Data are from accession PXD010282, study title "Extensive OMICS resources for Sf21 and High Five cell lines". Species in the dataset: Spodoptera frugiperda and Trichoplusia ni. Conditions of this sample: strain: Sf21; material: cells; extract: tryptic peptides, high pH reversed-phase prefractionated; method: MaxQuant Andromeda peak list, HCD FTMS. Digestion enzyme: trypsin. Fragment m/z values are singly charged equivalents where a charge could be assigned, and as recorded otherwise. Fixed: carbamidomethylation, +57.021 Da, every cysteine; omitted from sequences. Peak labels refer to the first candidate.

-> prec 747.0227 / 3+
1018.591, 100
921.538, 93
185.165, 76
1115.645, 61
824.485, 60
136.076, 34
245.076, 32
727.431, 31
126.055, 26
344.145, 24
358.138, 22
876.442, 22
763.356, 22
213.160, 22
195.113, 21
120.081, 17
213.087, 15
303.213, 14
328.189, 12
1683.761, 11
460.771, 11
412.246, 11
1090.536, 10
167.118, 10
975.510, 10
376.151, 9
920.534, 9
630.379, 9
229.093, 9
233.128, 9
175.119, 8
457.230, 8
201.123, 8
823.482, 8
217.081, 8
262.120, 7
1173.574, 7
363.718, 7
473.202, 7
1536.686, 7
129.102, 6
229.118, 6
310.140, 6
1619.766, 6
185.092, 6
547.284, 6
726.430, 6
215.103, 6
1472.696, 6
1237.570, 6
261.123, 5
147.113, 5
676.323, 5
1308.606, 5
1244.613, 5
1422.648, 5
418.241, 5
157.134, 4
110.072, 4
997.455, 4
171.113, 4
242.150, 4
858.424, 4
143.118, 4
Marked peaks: 147.113 is y1 +K, 303.213 is y2 +R, 418.241 is y3 +D, 547.284 is y4 +E, 676.323 is y5 +E, 763.356 is y6 +S, 876.442 is y7 +L, 975.510 is y8 +V, 1090.536 is y9 +D, 1237.570 is y10 +M[Oxidation], 1308.606 is y11 +A, 1422.648 is y12 +N, 1536.686 is y13 +N, 1683.761 is y14 +F, 213.160 is b2 +LV, 328.189 is b3 +D, 457.230 is b4 +E, 129.102 is y1-H2O, 858.424 is y7-H2O, 1173.574 is y10-CH4SO, 1244.613 is y11-CH4SO, 1472.696 is y13-CH4SO, 1619.766 is y14-CH4SO, 185.165 is a2, 344.145 is int(VDE), 120.081 is immonium F
Leading candidate: LVDEVFNNAM[Oxidation]DVLSEEDRK - 0.99
Modifications: oxidation on M10
Calculated mass: 2238.0474 Da
Precursor mass error: -0.5 ppm
Share of listed intensity explained: 32%
Bonds covered: 17 of 18
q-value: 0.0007
Protein match: Exosome RNA helicase MTR4 (LOC126911517, A0A2H1V9T2)
Protein positions: 405-423
Species: Spodoptera frugiperda